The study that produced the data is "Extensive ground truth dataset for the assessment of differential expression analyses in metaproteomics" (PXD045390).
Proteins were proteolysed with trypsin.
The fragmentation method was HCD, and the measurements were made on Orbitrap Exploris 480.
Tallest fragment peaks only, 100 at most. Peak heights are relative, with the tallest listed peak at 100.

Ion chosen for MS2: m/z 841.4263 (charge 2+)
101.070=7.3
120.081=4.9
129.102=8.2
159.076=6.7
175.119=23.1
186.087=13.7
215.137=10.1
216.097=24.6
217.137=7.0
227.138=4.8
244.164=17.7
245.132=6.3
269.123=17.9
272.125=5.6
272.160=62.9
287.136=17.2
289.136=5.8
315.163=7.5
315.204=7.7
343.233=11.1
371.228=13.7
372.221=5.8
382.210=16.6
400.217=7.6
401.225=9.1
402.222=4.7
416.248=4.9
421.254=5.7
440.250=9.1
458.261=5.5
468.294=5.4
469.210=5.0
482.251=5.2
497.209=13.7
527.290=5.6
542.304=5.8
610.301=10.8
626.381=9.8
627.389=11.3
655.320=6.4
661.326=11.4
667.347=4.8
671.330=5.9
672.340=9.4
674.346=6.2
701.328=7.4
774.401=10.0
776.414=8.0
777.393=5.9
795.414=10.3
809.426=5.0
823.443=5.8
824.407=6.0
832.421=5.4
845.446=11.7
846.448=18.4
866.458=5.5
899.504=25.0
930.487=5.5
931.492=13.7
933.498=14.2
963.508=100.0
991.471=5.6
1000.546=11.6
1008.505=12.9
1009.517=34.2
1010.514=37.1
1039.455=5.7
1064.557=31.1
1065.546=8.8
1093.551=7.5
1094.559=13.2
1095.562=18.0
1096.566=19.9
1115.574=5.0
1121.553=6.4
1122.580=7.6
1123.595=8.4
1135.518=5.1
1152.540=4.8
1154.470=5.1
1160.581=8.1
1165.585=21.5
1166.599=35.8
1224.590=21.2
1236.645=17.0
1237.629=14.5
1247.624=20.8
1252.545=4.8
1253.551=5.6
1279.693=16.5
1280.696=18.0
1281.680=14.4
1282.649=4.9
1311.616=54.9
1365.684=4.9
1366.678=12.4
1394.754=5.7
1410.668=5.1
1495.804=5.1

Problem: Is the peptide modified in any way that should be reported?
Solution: Yes - carbamidomethylation on C6 and oxidation on M12.

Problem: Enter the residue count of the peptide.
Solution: Residues: 16.

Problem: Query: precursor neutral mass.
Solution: Evaluating 2 × (m/z − 1.00728) gives 1680.838 Da.

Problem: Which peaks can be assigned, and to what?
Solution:
120.081,imm(F)
159.076,b2+
175.119,y1+
244.164,a3+
272.160,b3+
343.233,a4+
371.228,b4+
421.254,y3+
440.250,b5-H2O+
458.261,b5+
482.251,y9++
667.347,y5+
701.328,b7-H2O+
795.414,y7+
809.426,p-CH4SO++
832.421,p-H2O++
866.458,y8+
899.504,y9-CH4SO+
963.508,y9+
1064.557,y10+
1160.581,y11-CH4SO+
1224.590,y11+
1247.624,y12-CH4SO+
1311.616,y12+
1410.668,y13+

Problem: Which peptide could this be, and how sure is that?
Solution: {"TGLVSC[+57.0215]TPAGAM[+15.9949]VFVR": "near certain"}

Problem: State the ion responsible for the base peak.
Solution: m/z 963.508 is y9+: the last 9 residues (PAGAMVFVR), charge 1+.

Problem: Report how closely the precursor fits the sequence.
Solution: Theoretical m/z = 841.4237, thus error = +3.1 ppm.